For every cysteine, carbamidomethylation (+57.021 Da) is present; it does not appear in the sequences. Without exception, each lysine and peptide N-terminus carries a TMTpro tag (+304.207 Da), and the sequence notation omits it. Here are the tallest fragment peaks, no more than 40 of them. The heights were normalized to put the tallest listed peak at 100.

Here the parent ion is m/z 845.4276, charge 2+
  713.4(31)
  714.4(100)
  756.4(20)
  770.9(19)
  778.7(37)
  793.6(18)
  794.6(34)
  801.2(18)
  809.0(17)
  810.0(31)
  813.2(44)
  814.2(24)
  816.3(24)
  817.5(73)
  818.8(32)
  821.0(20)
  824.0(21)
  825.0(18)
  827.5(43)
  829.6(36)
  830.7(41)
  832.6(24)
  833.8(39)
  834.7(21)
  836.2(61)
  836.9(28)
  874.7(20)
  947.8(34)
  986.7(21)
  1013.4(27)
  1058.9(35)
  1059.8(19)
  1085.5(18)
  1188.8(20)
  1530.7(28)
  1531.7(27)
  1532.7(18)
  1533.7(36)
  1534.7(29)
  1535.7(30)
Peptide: SSCFSLVQSSQR - 90%
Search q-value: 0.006
Order not fixed by the main ion series: S1-S5, Q8-R12
Peak identities:
817.5: y(7)
836.2: precursor-H2O^2+
986.7: b(6)
1085.5: b(7)

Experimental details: The sample analysed here came from Homo sapiens. The protease used was trypsin. Instrument: Orbitrap Fusion, CID. Fragment m/z values are accurate only to about 0.5.